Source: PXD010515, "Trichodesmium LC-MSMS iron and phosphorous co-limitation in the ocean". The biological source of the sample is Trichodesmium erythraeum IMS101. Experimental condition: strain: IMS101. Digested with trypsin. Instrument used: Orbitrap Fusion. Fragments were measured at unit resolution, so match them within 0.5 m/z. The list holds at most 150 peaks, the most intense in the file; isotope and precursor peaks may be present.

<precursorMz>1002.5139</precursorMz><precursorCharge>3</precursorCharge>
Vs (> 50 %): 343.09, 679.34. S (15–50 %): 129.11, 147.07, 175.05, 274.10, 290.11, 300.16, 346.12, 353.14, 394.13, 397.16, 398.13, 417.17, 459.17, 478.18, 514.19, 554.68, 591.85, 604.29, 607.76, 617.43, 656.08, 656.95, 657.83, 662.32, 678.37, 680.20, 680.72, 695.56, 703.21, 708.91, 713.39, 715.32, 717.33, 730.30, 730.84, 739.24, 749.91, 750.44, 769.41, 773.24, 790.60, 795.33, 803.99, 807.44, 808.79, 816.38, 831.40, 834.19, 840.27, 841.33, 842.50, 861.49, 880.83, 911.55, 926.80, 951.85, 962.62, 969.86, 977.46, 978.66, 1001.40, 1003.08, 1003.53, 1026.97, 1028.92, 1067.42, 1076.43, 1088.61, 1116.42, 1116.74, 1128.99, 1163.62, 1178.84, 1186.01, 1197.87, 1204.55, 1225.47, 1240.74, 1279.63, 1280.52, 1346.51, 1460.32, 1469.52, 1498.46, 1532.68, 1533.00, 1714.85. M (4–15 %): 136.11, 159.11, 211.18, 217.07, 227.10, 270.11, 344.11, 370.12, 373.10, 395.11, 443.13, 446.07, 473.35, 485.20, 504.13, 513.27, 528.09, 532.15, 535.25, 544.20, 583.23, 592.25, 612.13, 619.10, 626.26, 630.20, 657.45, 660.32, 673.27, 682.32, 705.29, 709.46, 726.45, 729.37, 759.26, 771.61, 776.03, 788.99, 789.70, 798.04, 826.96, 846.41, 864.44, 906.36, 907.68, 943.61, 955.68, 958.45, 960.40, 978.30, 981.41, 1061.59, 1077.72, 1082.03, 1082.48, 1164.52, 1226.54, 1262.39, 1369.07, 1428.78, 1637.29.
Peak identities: y1 at 147.07, y3 at 397.16, y6 at 679.34, y7 at 807.44, y9 at 977.46, y11 at 1163.62, b3 at 290.11, b7 at 750.44, b11 at 1279.63, y1-H2O at 129.11, b4-H2O at 343.09, a2 at 175.05, a10 at 1088.61, y15²⁺ or y21³⁺ at 790.60, b8 or y24³⁺ at 906.36, Imm-Y at 136.11, y6 iso1 at 680.20, y9 iso1 at 978.30, y11 iso1 at 1164.52, b11 iso1 at 1280.52
Peptide call: SDSALYIRPIYFATDESVGLKPANSYK, 90%
Chemical formula: C137H209N33O43
Calculated mass: 3004.5182 Da
Error: +0.6 ppm
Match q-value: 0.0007
Organism: Trichodesmium erythraeum
Observed mass: 3004.520 Da
Order not fixed by the main ion series: S1-S3, A4-I7, R8-Y11, F12-E16, S17-V18, G19-L20, P22-N24, S25-Y26